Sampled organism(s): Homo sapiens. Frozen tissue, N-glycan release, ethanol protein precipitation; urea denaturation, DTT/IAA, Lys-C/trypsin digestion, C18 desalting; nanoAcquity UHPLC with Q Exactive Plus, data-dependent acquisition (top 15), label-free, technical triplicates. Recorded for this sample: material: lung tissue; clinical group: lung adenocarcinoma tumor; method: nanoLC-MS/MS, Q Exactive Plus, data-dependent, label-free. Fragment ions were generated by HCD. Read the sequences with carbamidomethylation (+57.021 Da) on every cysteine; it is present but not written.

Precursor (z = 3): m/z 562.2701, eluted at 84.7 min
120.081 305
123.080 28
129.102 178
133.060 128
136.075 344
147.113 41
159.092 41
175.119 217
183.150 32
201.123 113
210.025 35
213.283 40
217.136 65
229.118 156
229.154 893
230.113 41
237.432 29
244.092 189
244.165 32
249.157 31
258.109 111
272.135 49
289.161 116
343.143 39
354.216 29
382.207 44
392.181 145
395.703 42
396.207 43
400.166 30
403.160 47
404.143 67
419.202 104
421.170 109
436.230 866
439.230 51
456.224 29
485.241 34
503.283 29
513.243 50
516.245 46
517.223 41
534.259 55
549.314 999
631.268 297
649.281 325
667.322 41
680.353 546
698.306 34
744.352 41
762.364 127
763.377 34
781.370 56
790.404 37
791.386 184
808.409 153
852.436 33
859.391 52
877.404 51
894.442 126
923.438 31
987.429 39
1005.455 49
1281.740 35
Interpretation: QEYLDIDQMIFNR - firm
Precursor mass error: -2.5 ppm
Explained intensity: 72%
Taxon: Homo sapiens
Neutral mass: 1683.788 Da
Residues whose order the peaks leave open: Q1-E2
Marked peaks:
120.081,imm F
136.075,imm Y
175.119,y(1)
201.123,int(LD-CO)
229.118,int(LD)
230.113,a(2)
244.092,int(DQ)
258.109,b(2)
272.135,y(2)-NH3
289.161,y(2)
392.181,int(YLD)
403.160,b(3)-H2O
404.143,b(3)-NH3
419.202,y(3)-NH3
421.170,b(3)
436.230,y(3)
516.245,b(4)-H2O
517.223,b(4)-NH3
534.259,b(4)
549.314,y(4)
631.268,b(5)-H2O
649.281,b(5)
680.353,y(5)
744.352,b(6)-H2O
762.364,b(6)
791.386,y(6)-NH3
808.409,y(6)
859.391,b(7)-H2O
877.404,b(7)
923.438,y(7)
987.429,b(8)-H2O
1005.455,b(8)